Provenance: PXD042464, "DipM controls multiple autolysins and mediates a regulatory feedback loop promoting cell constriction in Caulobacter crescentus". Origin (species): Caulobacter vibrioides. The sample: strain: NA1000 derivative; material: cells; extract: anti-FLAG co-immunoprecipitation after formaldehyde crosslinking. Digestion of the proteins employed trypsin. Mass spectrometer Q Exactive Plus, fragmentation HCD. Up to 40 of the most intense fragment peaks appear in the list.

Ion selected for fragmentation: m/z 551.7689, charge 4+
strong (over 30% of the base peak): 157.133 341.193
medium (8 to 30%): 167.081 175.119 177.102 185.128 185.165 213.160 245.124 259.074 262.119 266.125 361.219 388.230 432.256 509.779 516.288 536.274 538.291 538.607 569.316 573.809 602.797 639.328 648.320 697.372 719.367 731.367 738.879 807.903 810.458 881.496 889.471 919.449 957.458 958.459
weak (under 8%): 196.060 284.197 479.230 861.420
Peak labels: y1 175.119; y3 361.219; y4 432.256; y5 569.316; y6 697.372; y7 810.458; y8 881.496; y9(2+) 509.779; y10(2+) 538.291; y11(2+) 573.809; y12(2+) 639.328; y15(2+) 738.879; y16(3+) 538.607; b3 262.119; y2-NH3 245.124; internal HGA 266.125
Best candidate: GGFNNTHGAAMAGHAIQHAVSR (0.99)
Molecular formula: C92H142N34O28S
Calculated mass: 2203.0454 Da
Mass error: +0.5 ppm
Intensity explained: 38%
Bond coverage: 14 of 21
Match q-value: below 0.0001
Order not fixed by the main ion series: G1-F3, N4-T6, G8-A10, V20-S21